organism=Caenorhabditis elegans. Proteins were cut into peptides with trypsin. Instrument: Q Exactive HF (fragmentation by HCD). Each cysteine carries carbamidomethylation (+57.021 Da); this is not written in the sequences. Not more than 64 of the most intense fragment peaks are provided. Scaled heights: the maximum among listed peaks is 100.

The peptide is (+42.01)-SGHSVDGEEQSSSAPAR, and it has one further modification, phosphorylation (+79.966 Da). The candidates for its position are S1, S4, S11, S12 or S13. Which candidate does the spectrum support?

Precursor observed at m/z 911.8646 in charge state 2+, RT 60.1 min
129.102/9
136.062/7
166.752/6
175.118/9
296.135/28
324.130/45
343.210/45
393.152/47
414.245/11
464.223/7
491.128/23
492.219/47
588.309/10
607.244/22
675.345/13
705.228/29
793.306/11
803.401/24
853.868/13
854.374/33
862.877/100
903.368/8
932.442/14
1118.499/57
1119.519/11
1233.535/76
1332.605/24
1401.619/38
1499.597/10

Position of the modification: S4. Written out: (+42.01)-SGHS(+79.97)VDGEEQSSSAPAR. On the basis of b3 at 324.130 and y14 at 1499.597, the site that fits is S4, not S1. b6 at 705.228, y11 at 1118.499 and y12 at 1233.535 can be explained by S4 but not by S11. The modification must be on S4, not on S12, to fit b6 at 705.228, y11 at 1118.499 and y12 at 1233.535.

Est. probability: 0.99
Interpreted peaks:
175.118: y1
296.135: a3
324.130: b3
343.210: y3
393.152: b4-H3PO4
414.245: y4
491.128: b4
492.219: b5-H3PO4
588.309: y6
607.244: b6-H3PO4
675.345: y7
705.228: b6
793.306: b8-H3PO4
803.401: y8
862.877: p-H3PO4++
932.442: y9
1118.499: y11
1233.535: y12
1332.605: y13
1401.619: y14-H3PO4
1499.597: y14